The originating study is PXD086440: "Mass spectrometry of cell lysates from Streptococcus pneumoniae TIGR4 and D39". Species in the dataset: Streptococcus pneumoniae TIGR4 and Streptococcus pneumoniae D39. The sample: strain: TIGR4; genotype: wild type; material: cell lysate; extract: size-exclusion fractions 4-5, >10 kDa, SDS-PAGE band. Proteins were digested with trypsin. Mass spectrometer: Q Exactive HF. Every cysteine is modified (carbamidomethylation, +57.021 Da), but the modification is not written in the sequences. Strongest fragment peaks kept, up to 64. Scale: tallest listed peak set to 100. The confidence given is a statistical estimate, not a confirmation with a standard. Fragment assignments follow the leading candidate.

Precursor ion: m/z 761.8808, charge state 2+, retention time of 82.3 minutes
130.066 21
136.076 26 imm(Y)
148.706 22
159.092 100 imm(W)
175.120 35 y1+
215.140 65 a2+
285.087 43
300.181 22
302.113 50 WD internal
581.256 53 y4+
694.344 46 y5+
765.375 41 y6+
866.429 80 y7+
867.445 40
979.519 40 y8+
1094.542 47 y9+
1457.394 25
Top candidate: ELWDLTALYQDR (99%)
Mods: none
Formula: C69H103N17O22
Calculated mass: 1521.7464 Da
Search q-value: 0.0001
Source protein: Oligoendopeptidase F, putative (SPD_1571, A0A0H2ZPT7)
Position in protein: 13-24
Species: Streptococcus pneumoniae
Observed mass: 1521.747 Da
Order not shown by the fragments: E1-W3, Y9-D11